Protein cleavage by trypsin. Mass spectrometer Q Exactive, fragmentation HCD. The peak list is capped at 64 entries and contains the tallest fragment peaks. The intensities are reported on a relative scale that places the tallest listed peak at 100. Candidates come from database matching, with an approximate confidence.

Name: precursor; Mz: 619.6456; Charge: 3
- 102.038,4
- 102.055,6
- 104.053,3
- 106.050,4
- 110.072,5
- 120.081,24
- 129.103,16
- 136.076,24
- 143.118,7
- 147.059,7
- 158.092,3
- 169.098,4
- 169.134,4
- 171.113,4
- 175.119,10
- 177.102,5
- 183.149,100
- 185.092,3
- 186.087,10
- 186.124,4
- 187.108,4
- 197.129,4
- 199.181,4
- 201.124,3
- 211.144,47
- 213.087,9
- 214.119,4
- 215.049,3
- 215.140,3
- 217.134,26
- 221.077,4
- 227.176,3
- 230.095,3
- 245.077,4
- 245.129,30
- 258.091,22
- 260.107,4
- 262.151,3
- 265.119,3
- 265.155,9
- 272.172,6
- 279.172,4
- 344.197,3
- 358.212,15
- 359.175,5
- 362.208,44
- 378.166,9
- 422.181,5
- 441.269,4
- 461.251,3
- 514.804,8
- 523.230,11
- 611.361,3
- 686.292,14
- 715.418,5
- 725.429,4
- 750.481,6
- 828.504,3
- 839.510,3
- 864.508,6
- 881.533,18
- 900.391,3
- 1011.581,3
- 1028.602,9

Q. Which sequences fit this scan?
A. KLLTMAGIEDVYTC(cam)SR 0.99

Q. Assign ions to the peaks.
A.
ion	m/z
Imm-E	102.055
Imm-M	104.053
Imm-Y	136.076
y(1)-NH3	158.092
b(3)-H2O++	169.134
y(1)	175.119
int. MAG	260.107
y(2)	262.151
b(7)++	358.212
int. DVY	378.166
y(3)	422.181
y(4)	523.230
y(5)	686.292
b(7)	715.418
b(8)	828.504
y(7)	900.391

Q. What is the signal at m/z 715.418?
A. The ion observed at m/z 715.418 is b(7). It represents the first 7 residues (KLLTMAG), charge 1+.

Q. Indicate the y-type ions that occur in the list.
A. y1, y2, y3, y4, y5 and y7.

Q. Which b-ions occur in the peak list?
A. b7 and b8.

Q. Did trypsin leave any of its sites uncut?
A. Cleavage was missed after K1, for a total of 1.